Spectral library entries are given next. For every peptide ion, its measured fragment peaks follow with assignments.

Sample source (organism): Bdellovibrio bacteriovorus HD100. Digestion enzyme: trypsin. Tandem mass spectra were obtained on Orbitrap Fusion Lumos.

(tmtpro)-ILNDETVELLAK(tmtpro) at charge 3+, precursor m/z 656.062
173.128	4	internal TV-CO
201.123	7	internal TV
213.086	2	?
215.138	3	internal EL-CO
226.815	7	?
226.831	3	?
229.118	9	internal VE
230.077	3	internal ND
230.170	4	?
243.134	3	internal EL
245.076	4	internal DE
305.214	6	whole tag
310.103	2	?
323.216	2	?
328.113	8	?
330.165	4	internal ETV
343.161	2	internal LND
380.729	8	?
388.286	3	?
390.303	4	a1
418.298	32	b1
445.251	9	?
451.319	58	y1
478.257	12	?
486.769	32	?
495.774	26	?
521.355	3	?
522.306	9	?
522.355	100	y2
531.382	23	b2
536.303	21	?
545.306	2	?
600.824	4	?
610.329	1	?
617.427	2	a3
634.436	1	?
635.440	38	y3
645.424	22	b3
743.424	1	b4-NH3
748.524	11	y4
760.451	29	b4
859.554	2	y5-H2O
861.497	3	a5
877.567	7	y5
889.493	33	b5
946.515	4	?
962.545	2	a6
972.530	44	b6-H2O
990.541	35	b6
1061.612	1	a7
1071.591	2	b7-H2O
1089.612	6	b7
1218.651	15	b8
1331.739	2	b9
How sure: 0.85
Next best: (tmtpro)-IINDETVEILAK(tmtpro), 0.05; (tmtpro)-ILNDETVEILAK(tmtpro), 0.05

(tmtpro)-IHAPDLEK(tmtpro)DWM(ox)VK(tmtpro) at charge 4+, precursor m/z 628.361
110.071	37	imm. H
213.087	14	internal PD
226.814	19	?
226.830	19	?
230.171	9	?
233.181	7	?
264.184	12	?
277.681	6	?
278.182	77	b2(2+)
299.704	5	?
305.214	26	whole tag
313.701	31	b3(2+)
326.172	9	internal PDL
355.070	9	?
357.069	11	?
388.288	19	?
390.304	20	a1
418.298	100	b1
419.740	40	b5(2+)
444.263	11	?
451.319	63	y1
462.287	7	?
476.284	8	b6(2+)
491.281	10	?
501.775	27	?
504.972	12	b8(3+)
527.359	13	a2
543.315	43	b9(3+)
550.387	56	y2
555.356	69	b2
596.013	11	?
598.401	11	a3
612.866	13	?
626.394	49	b3
633.425	29	y3-CH4SO
677.381	9	internal EK(tmtpro)D
683.919	13	y6-CH4SO(2+)
697.424	20	y3
715.924	7	y6(2+)
734.411	6	internal K(tmtpro)DW
748.447	9	b8-NH3(2+)
762.774	5	?
790.464	9	internal DLEK(tmtpro)
804.990	7	?
814.466	20	b9(2+)
816.451	10	?
819.506	13	y4-CH4SO
836.989	7	y8(2+)
838.478	6	b5
862.501	6	y9-CH4SO(2+)
883.509	8	y4
894.506	7	y9(2+)
905.495	6	?
910.525	6	?
911.022	16	y10-CH4SO(2+)
934.532	7	y5-CH4SO
943.028	11	y10(2+)
1002.543	13	internal PDLEK(tmtpro)D
1066.590	5	?
1094.594	7	?
1096.615	5	?
1098.607	12	?
1100.619	20	?
1188.625	5	?
How sure: 0.99

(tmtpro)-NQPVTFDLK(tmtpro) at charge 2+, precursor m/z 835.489
226.818	17	?
226.834	3	?
230.170	17	?
232.176	6	?
233.179	12	?
305.214	19	whole tag
364.151	4	internal TFD
388.288	6	?
391.263	8	a1
403.267	3	?
418.253	3	?
419.257	56	b1
436.283	15	?
451.319	52	y1
519.320	34	a2
546.313	3	?
547.315	100	b2
560.271	6	internal PVTFD
564.403	69	y2
617.361	6	y8-H2O(2+)
644.368	10	b3
673.356	3	internal PVTFDL
679.430	32	y3
715.442	18	a4
726.411	5	b4-NH3
743.436	39	b4
800.452	3	?
819.458	4	?
826.495	36	y4
826.979	27	precursor-NH3(2+)
844.483	25	b5
894.505	3	?
927.546	51	y5
946.442	4	?
949.457	3	?
962.530	5	?
963.537	10	?
966.538	7	?
968.548	5	?
973.544	7	b6-H2O
991.550	10	b6
1026.619	7	y6
1089.554	8	b7-NH3
1105.660	6	y7-H2O
1106.578	50	b7
1123.666	77	y7
1219.662	16	b8
1233.714	5	y8-H2O
1234.696	11	y8-NH3
1251.725	7	y8
1349.704	3	?
1365.773	10	?
1437.807	6	?
1440.810	10	?
1490.825	3	?
1491.821	12	?
1494.843	5	?
1495.819	9	?
1497.831	6	?
1507.850	4	?
1508.840	50	?
1509.839	80	?
1512.847	55	?
1514.856	37	?
How sure: 0.99